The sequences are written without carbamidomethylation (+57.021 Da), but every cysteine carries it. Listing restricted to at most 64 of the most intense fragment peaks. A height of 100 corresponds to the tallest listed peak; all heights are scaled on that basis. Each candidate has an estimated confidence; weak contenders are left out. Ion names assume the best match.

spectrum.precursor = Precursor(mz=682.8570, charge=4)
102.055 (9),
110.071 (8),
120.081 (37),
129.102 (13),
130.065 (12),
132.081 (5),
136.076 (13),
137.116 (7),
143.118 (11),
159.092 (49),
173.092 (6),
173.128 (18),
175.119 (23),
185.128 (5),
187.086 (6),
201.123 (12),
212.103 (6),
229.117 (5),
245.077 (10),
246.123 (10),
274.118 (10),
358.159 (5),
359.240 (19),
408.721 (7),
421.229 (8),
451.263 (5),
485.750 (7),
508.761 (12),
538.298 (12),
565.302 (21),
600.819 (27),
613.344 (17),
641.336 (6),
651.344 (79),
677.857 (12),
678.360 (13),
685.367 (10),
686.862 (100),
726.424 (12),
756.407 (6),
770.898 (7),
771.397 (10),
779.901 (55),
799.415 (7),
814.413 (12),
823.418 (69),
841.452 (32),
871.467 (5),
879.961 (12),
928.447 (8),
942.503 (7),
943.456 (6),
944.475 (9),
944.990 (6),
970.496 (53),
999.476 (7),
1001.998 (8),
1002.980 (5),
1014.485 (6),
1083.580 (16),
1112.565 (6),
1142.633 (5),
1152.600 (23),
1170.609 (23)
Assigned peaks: 175.12 [y1 +R], 359.24 [y3 +AL], 408.72 [y7^2], 508.76 [y9^2 +AE], 565.30 [y10^2 +L], 600.82 [y11^2 +A], 651.34 [y12^2 +T], 686.86 [y13^2 +A], 779.90 [y14^2 +W], 823.42 [y15^2 +S], 879.96 [y16^2 +L], 944.48 [y17^2 +E], 1002.00 [y18^2 +D], 201.12 [b2 +SL], 613.34 [b5 +RQQ], 726.42 [b6 +L], 841.45 [b7 +D], 421.23 [b7^2], 970.50 [b8 +E], 485.75 [b8^2], 1083.58 [b9 +L], 1170.61 [b10 +S], 814.41 [b22^3], 928.45 [y8-NH3], 999.48 [y9-NH3], 1112.57 [y10-NH3], 677.86 [y13-H2O^2], 770.90 [y14-H2O^2], 771.40 [y14-NH3^2], 1152.60 [b10-H2O], 173.13 [a2], 942.50 [a8], 678.36 [parent-H2O^4], 173.09 [internal-AT], 185.13 [internal-AL], 229.12 [internal-LD], 245.08 [internal-DE], 246.12 [internal-SW-CO], 274.12 [internal-SW], 358.16 [internal-LDE], 102.06 [immonium E], 159.09 [immonium W]
Putative peptide: SLRQQLDELSWATALAEGERDALR
Estimated confidence: near certain
Theoretical neutral mass: 2727.3940 Da; Precursor error: +1.8 ppm; Cleavages seen: 16 of 23; Protein's organism: Homo sapiens; Observed mass: 2727.399 Da; Order taken from the database: S1-L2, R3-Q5, A16-E17, G18-D21

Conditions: Sampled organism(s): Homo sapiens. Recorded for this sample: material: FFPE prostate tissue; extract: whole cell protein extract; method: super-SILAC spike-in, SAX fractionation, Q Exactive. Protease: trypsin. Fragmentation: HCD.